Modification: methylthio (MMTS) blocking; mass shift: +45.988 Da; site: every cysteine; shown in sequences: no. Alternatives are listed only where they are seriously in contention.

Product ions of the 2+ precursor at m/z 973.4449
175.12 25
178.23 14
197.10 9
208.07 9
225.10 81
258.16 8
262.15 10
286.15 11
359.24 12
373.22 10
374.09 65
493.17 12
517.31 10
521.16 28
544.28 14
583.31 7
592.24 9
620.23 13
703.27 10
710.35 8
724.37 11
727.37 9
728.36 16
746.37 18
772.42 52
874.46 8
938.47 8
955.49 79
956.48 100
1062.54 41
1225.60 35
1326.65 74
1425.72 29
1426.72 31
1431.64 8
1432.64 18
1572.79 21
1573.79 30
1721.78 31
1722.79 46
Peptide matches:
  SHCFVTYSTVEEAVATR 0.99
PTMs: only the fixed ones
Source protein: Apoptotic chromatin condensation inducer in the nucleus (Acin1, Q9JIX8)
Protein positions: 1049-1065
Neutral mass: 1944.875 Da
Matched peaks: 175.12 -> y1, 197.10 -> a2, 225.10 -> b2, 374.09 -> b3, 493.17 -> a4, 517.31 -> y5, 521.16 -> b4, 592.24 -> a5, 620.23 -> b5, 703.27 -> b6-H2O, 874.46 -> y8, 1062.54 -> y10, 1225.60 -> y11, 1326.65 -> y12, 1425.72 -> y13, 1426.72 -> y13 iso1, 1572.79 -> y14, 1573.79 -> y14 iso1, 1721.78 -> y15, 1722.79 -> y15 iso1

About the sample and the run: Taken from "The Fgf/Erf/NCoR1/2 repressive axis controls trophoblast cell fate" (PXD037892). The sample is from Mus musculus. Sample conditions: strain: TSGFP trophoblast stem cell line; material: trophoblast stem cells; genotype: Tbl1x-3xFlag overexpression; treatment: PD0325901; dose: 3 µM; extract: anti-FLAG co-immunoprecipitation of nuclear extract, on-bead digest; method: Orbitrap Fusion Lumos. The enzyme used for digestion was trypsin. Ions fragmented via HCD.